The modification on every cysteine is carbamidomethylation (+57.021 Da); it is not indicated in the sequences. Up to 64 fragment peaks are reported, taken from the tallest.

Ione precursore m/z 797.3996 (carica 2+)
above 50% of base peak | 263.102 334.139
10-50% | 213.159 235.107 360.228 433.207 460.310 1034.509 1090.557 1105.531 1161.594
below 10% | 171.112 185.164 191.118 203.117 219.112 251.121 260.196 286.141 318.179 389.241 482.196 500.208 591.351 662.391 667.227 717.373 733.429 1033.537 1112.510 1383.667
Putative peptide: DFAVAGGGGEAAMTVLK
ID confidence: firm
Modifications: none; Chemical formula: C69H112N18O23S; Theoretical neutral mass: 1592.7868 Da; Mass error: -1.4 ppm; Bond coverage: 10 of 16; Precursor neutral mass: 1592.785 Da; Residues the ladder does not order: D1-F2, G7-E10, T14-V15, L16-K17
Fragment ions:
b(2) 263.102
b(3) 334.139
a(2) 235.107
y(13) 1161.594
y(12) 1090.557
internal-VL 213.159
b(4) 433.207
y(4) 460.310
internal-VL-CO 185.164
internal-AV 171.112
internal-FA 219.112
y(2) 260.196
y(11) 1033.537
y(5) 591.351
y(7) 733.429
y(6) 662.391
internal-FAV 318.179
internal-FA-CO 191.118

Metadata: Sample source (organism): Pseudomonas aeruginosa PAO1. Experimental condition: material: cells; medium: M9 minimal medium; time: 16 h (mid-log phase). The peptides come from proteins digested with trypsin. The measurements were made on Q Exactive.